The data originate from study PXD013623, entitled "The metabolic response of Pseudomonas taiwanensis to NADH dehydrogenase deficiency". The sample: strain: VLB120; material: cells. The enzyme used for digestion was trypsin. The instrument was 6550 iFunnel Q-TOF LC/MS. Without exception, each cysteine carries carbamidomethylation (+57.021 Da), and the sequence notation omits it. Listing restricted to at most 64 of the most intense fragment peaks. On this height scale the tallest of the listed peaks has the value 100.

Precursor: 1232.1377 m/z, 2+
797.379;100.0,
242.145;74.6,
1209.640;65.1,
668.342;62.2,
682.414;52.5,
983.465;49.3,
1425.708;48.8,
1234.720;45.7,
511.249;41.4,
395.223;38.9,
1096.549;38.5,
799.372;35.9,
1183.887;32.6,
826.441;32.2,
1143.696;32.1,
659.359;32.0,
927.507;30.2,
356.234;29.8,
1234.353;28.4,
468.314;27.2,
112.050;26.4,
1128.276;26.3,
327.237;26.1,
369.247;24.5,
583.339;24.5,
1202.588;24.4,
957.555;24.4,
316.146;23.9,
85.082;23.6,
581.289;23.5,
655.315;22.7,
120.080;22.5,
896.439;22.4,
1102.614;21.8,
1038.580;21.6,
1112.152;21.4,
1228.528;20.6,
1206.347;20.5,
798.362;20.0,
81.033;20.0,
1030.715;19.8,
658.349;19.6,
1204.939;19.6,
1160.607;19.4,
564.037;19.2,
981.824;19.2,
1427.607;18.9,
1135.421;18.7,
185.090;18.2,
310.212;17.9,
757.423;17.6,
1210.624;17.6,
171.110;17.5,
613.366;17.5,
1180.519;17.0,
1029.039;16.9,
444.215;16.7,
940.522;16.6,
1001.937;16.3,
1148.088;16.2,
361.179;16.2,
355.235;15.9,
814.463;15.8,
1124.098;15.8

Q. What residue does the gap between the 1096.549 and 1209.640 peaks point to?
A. The difference is 113.091, which corresponds to leucine or isoleucine (L/I), residue mass 113.084.

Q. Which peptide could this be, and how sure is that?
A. {"VAALLDVDQISEIISVESADTFK": "99%"}

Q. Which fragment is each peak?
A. {"797.38": "y7", "242.15": "b3", "1209.64": "y11", "682.41": "b7", "983.47": "y9", "1425.71": "y13", "395.22": "y3", "1096.55": "y10", "468.31": "b5", "327.24": "a4", "369.25": "int(AALL)", "583.34": "b6", "581.29": "y5", "120.08": "immonium F", "896.44": "y8", "1038.58": "b10", "171.11": "b2", "355.24": "b4"}

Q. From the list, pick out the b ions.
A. b2, b3, b4, b5, b6, b7 and b10.